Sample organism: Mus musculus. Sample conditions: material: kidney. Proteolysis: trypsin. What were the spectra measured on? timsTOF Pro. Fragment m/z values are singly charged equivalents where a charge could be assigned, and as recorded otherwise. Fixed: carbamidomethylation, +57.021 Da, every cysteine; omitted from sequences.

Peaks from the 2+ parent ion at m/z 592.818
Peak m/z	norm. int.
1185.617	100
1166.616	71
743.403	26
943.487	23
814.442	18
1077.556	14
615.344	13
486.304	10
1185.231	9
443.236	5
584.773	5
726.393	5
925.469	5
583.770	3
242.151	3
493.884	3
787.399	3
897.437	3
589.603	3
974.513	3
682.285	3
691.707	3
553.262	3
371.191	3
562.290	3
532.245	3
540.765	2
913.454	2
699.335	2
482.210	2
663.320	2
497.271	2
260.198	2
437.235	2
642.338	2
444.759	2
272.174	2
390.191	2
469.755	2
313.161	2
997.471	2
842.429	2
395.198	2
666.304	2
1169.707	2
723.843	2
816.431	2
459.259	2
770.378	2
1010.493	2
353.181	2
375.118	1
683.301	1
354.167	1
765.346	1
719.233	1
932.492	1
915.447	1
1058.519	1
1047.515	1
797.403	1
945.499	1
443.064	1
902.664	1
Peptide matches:
- QIEAQEK[+86.0368]PR, 0.90
Formula: C50H85N15O18 | Monoisotopic mass: 1183.6197 Da | Intensity explained: 28% | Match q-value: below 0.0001 | Source protein: Spectrin beta chain, non-erythrocytic 1 (Sptbn1, Q62261) | Position in protein: 1933-1941 | Taxon: Mus musculus | Precursor neutral mass: 1183.621 Da
Peak assignments:
b2 242.151
y2 272.174
b3-H2O 353.181
b3-NH3 354.167
b3 371.191
y3 486.304
b5-NH3 553.262
y4 615.344
b6 699.335
y5 743.403
y6-NH3 797.403
y6 814.442
b7 913.454
y7-H2O 925.469
y7 943.487